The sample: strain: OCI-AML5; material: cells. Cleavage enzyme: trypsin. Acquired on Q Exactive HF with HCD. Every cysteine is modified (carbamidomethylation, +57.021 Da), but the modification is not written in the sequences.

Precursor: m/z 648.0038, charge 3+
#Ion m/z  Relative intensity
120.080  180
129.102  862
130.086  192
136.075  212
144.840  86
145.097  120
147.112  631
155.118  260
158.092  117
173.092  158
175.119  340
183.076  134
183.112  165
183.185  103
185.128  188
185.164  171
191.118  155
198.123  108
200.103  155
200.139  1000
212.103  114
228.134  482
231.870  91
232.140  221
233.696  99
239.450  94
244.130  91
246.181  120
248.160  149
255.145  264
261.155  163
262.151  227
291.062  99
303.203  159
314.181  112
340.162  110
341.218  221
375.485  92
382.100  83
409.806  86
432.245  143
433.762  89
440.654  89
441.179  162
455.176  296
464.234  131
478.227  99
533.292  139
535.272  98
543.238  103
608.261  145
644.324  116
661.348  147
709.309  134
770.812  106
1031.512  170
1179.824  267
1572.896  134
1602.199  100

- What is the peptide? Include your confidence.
  #1 NLIATAQAQNQQQTEGVK - 99%

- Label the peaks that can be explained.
  y1 at 147.11; y2 at 246.18; y3 at 303.20; y4 at 432.25; y5 at 533.29; y6 at 661.35; y9 at 1031.51; b2 at 228.13; b3 at 341.22; y1-H2O at 129.10; y1-NH3 at 130.09; y6-NH3 at 644.32; a2 at 200.14; int ATA at 244.13

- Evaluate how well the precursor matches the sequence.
  m/z (calc) = 648.0045; error = -1.0 ppm.

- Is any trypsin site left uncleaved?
  No missed sites.

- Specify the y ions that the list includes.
  y1, y2, y3, y4, y5, y6 and y9.